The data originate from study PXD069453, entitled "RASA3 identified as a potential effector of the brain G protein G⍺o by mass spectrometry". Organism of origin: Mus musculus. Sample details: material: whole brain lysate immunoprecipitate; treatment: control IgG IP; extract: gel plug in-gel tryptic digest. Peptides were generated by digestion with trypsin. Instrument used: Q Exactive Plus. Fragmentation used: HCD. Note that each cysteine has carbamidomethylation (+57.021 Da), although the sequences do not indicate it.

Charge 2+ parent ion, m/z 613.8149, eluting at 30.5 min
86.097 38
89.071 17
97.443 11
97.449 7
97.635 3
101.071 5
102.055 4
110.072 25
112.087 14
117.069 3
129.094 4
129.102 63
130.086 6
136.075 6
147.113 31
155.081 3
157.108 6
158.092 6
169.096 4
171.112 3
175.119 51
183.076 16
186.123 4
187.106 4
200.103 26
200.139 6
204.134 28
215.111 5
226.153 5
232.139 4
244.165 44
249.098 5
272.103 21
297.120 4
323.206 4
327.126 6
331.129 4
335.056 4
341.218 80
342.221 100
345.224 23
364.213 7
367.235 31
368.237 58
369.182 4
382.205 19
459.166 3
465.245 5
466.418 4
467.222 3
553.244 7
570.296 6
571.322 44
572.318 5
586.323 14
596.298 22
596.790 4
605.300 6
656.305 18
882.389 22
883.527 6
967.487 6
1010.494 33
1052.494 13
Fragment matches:
- 175.119: y1 +R
- 232.139: y2 +G
- 345.224: y3 +L
- 571.322: y5 +PE
- 364.213: y6++ +R
- 200.103: b2 +AQ
- 656.305: b6
- 882.389: b8 +PE
- 1052.494: b10 +LG
- 157.108: y1-H2O
- 158.092: y1-NH3
- 215.111: y2-NH3
- 1010.494: y9-NH3
- 183.076: b2-NH3
- 605.300: prec-NH3++
- 86.097: imm L/I
- 101.071: imm Q
- 102.055: imm E
- 112.087: imm R-NH3
Candidate sequences: {"AQGNERPELGR": "99%"}
Modifications: none; Precursor error: -0.9 ppm; Intensity explained: 33%; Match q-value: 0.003; Protein: Ankyrin repeat domain-containing protein 63 (Ankrd63, A2ARS0); Observed mass: 1225.615 Da; Stretches of unproven order: A1-Q2, G3-E5, P7-E8